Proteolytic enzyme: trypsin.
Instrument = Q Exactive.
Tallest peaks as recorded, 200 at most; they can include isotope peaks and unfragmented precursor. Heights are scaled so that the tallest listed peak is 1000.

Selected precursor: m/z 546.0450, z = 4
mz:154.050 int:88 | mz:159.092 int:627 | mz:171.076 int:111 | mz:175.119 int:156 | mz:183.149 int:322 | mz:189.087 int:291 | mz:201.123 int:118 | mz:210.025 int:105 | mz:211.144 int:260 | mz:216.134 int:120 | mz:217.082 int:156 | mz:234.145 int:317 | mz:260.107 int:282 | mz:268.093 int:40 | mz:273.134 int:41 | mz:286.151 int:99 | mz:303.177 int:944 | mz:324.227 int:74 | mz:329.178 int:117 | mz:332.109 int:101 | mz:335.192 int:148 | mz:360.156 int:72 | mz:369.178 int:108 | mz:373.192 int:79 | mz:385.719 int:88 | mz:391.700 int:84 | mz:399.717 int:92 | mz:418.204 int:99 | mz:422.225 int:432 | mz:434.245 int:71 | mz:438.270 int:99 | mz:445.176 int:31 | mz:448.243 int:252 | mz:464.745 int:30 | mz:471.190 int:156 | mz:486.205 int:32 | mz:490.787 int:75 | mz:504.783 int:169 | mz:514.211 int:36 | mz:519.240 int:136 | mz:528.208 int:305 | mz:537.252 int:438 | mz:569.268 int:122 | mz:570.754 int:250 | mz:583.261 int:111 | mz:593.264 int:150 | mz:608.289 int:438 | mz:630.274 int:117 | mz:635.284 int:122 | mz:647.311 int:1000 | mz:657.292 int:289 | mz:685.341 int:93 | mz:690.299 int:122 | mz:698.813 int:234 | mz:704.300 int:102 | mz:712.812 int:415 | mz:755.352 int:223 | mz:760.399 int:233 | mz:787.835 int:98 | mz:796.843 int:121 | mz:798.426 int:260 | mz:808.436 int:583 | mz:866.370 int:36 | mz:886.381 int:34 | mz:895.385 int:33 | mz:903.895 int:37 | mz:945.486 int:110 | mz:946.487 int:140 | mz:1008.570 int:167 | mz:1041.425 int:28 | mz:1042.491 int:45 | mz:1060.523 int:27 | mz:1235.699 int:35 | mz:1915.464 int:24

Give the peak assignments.
175.119 (y1 +R); 303.177 (y2 +Q); 418.204 (y3 +D); 647.311 (y5 +TQ); 760.399 (y6 +L); 946.487 (y7 +W); 1060.523 (y8 +N); 685.341 (b6); 798.426 (b7 +L); 399.717 (b7^2); 448.243 (b8^2 +P); 1008.570 (b9 +I); 504.783 (b9^2); 1235.699 (b11 +IN); 286.151 (y2-NH3); 324.227 (internal LPI); 438.270 (internal PIIN); 159.092 (immonium W)

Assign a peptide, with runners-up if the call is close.
AKHNYALPIINWLTQDQR [99%]

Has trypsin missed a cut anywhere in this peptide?
missed=1; after K2.

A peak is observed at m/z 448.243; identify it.
The peak at m/z 448.243 is the ion b8^2, which here means the first 8 residues (AKHNYALP), charge 2+.

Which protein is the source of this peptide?
Complement C5 isoform X1 (c5, A0A1S3PRG9), residues 1277 to 1294.

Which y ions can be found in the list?
y1, y2, y3, y5, y6, y7 and y8.